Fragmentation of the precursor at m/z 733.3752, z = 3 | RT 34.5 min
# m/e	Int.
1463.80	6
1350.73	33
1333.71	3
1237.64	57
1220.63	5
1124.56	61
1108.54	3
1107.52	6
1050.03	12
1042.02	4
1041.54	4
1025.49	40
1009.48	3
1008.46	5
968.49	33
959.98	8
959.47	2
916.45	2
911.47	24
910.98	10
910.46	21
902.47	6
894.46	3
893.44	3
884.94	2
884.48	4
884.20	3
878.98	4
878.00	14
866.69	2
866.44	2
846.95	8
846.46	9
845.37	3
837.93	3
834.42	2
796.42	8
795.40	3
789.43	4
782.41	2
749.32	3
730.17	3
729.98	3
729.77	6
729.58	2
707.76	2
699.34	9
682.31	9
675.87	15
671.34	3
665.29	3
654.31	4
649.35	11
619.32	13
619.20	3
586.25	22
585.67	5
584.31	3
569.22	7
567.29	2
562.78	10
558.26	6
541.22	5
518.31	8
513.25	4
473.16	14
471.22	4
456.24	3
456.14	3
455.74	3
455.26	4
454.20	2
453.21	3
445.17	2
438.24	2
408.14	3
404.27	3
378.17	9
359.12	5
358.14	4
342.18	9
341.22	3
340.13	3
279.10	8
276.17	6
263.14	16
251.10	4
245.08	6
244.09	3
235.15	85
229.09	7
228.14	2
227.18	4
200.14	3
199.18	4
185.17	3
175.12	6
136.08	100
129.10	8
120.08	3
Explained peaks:
  175.12 y1
  276.17 y2
  404.27 y3
  518.31 y4
  649.35 y5
  796.42 y6
  910.46 y7
  455.74 y7++
  1025.49 y8
  513.25 y8++
  1124.56 y9
  562.78 y9++
  1237.64 y10
  619.32 y10++
  1350.73 y11
  675.87 y11++
  1463.80 y12
  789.43 y13++
  846.46 y14++
  910.98 y15++
  968.49 y16++
  1050.03 y17++
  263.14 b2
  378.17 b3
  893.44 y7-NH3
  1008.46 y8-NH3
  1107.52 y9-NH3
  1220.63 y10-NH3
  1333.71 y11-NH3
  837.93 y14-NH3++
  959.98 y16-NH3++
  235.15 a2
  199.18 int(LL-CO)
  200.14 int(NL-CO)
  227.18 int(LL)
  228.14 int(NL)
  229.09 int(NN)
  244.09 int(EN)
  245.08 int(DE)
  251.10 int(YD-CO)
  279.10 int(YD)
  340.13 int(ENN-H2O)
  341.22 int(NLL)
  342.18 int(NNL)
  358.14 int(ENN)
  359.12 int(DEN)
  408.14 int(YDE)
  455.26 int(NNLL)
  471.22 int(ENNL)
  473.16 int(DENN)
  120.08 imm F
  136.08 imm Y
  911.47 y7 M+1
Interpretation: VYDENNLLIVDNFMNKTR (confident)
Mods: none; Intensity explained: 78%; Backbone bonds with an ion: 17 of 17; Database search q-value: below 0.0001; Protein match: Pyridoxal 5'-phosphate synthase (DEACI_2119, A0A8S0X1T7); Protein's organism: Acididesulfobacillus acetoxydans; Measured neutral mass: 2197.104 Da; Stretches of unproven order: none

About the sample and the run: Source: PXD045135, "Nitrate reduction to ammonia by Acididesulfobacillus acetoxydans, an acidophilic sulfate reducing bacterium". Sample: Acididesulfobacillus acetoxydans. Sample details: strain: DSM 29876; material: cells; medium: anoxic basal medium with glycerol and yeast extract; time: mid-exponential phase; treatment: sulfate as electron acceptor (20 mM sulfate). Enzymatic digestion was performed using trypsin. Mass spectrometer: Orbitrap Exploris 480. Fragmentation method: HCD.